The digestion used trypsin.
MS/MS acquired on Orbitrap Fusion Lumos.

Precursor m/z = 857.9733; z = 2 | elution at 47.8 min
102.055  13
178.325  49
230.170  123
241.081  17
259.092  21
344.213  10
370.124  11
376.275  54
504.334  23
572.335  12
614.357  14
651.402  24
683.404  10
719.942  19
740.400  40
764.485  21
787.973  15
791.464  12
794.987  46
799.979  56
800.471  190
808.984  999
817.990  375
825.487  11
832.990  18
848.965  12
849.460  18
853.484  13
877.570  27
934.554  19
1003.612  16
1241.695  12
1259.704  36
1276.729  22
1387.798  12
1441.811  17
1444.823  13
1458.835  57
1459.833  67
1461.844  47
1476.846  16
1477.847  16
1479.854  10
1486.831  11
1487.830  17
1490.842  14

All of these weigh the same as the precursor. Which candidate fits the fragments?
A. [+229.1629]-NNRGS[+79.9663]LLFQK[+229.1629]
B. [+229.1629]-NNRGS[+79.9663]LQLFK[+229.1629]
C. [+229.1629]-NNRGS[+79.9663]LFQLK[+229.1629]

A, which is [+229.1629]-NNRGS[+79.9663]LLFQK[+229.1629]. b and y ions with a match: 7 for A, 5 for B and 5 for C.

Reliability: firm, 99%
Ion assignments: y1 +K[+229.1629] at 376.275 | y2 +Q at 504.334 | y3 +F at 651.402 | y4 +L at 764.485 | y5 +L at 877.570 | b1 +[+229.1629]-N at 344.213 | b3 +NR at 614.357 | y7-H3PO4 at 1003.612 | b5-H3PO4 at 740.400 | b6-H3PO4 at 853.484 | b9-H3PO4 at 1241.695 | prec-H3PO4^2 at 808.984 | prec-H2O^2 at 848.965 | prec-NH3^2 at 849.460 | cleaved tag at 230.170